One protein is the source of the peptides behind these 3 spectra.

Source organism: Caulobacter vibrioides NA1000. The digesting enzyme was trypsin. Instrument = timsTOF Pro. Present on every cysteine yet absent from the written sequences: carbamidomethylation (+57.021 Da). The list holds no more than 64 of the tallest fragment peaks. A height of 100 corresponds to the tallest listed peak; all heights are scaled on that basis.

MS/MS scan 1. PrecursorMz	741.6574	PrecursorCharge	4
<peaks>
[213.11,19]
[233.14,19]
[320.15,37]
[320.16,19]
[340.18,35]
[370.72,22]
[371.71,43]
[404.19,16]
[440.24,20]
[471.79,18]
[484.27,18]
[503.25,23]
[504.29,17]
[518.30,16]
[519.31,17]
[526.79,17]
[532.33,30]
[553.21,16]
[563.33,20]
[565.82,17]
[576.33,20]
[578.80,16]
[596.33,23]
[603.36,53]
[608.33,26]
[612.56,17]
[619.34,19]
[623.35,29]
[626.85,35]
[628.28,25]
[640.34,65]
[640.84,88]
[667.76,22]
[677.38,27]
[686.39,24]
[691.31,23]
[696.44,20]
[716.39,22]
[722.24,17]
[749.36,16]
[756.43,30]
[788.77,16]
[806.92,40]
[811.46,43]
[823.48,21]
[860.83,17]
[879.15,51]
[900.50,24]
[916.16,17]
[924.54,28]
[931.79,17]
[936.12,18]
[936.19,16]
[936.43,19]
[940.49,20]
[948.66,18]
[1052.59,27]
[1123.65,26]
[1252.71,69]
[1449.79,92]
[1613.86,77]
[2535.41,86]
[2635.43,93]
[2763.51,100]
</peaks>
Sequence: SLQTGLRPTGIQVYGLPELEAHAPFLR 0.99
Labelled peaks: internal VYG (320.16), y6^2+ (370.72), y9-H2O^2+ (518.30), y4 (532.33), y5 (603.36), b12^2+ (626.85), y11^2+ (640.34), y11^2+ iso1 (640.84), y13-H2O^2+ (716.39), b7 (756.43), y21^3+ (788.77), y14^2+ (806.92), y7 (811.46), y24^3+ (879.15), y8 (940.49), b12 (1252.71), y13 (1449.79), y24 (2635.43), y25 (2763.51)

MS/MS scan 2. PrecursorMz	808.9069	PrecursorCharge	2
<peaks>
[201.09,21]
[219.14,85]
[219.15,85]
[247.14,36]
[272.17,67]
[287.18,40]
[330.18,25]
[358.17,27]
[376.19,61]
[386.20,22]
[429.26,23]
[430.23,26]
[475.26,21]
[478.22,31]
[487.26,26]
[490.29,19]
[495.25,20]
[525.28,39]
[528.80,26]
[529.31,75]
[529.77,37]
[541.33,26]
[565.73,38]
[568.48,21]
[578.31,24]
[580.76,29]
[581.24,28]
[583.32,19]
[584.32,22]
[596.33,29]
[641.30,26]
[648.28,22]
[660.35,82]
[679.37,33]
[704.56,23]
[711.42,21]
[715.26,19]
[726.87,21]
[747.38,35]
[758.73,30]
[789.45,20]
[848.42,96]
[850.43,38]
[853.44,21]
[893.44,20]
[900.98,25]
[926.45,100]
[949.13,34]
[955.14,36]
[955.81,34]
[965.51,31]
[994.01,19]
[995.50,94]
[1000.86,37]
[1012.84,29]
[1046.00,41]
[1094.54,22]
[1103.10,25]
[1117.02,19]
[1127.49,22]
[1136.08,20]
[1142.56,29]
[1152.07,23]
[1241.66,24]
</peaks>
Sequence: FVEVFFTSMTGVPR 0.99
Labelled peaks: a2 (219.15), b2 (247.14), y2 (272.17), b3-H2O (358.17), b3 (376.19), b4 (475.26), y5 (529.31), y6 (660.35), y13-NH3^2+ (726.87), y7 (747.38), y8 (848.42), y9 (995.50), y10 (1142.56), y11 (1241.66)

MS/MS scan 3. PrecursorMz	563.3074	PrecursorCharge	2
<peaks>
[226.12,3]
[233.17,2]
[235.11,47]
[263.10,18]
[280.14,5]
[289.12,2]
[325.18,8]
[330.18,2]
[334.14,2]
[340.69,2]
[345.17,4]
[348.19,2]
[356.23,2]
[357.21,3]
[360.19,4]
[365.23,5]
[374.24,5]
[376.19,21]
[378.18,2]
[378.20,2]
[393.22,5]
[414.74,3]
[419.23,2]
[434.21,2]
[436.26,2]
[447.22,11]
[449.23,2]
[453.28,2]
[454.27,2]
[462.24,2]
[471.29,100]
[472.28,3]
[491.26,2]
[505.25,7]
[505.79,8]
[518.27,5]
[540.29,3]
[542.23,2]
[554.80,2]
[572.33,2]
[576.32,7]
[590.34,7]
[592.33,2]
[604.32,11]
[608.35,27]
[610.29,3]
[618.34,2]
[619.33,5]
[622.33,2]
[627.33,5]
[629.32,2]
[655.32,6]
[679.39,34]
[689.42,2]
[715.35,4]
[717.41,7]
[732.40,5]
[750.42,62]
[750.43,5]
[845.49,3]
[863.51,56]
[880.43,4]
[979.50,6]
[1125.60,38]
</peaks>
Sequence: DFLAAHPQVK 0.99
Labelled peaks: internal PQ (226.12), a2 (235.11), b2 (263.10), internal PQV (325.18), a3 (348.19), y3-H2O (356.23), y3-NH3 (357.21), y3 (374.24), b3 (376.19), internal LAAH (393.22), a4 (419.23), internal AHPQ (434.21), b4 (447.22), y4-H2O (453.28), y4-NH3 (454.27), internal HPQV (462.24), y4 (471.29), y9^2+ (505.79), b5 (518.27), parent-NH3^2+ (554.80), y5 (608.35), a6 (627.33), b6 (655.32), y6 (679.39), y7 (750.42), y8 (863.51), b8 (880.43), b9 (979.50), parent (1125.60)

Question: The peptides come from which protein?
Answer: Glutamine synthetase (glnA3, A0A0H3CCN7).

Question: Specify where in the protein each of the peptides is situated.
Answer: DFLAAHPQVK (13-22), FVEVFFTSMTGVPR (23-36), SLQTGLRPTGIQVYGLPELEAHAPFLR (165-191).

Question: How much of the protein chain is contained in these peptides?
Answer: Of the 460 residues in the protein, the peptides cover 51, or 11%.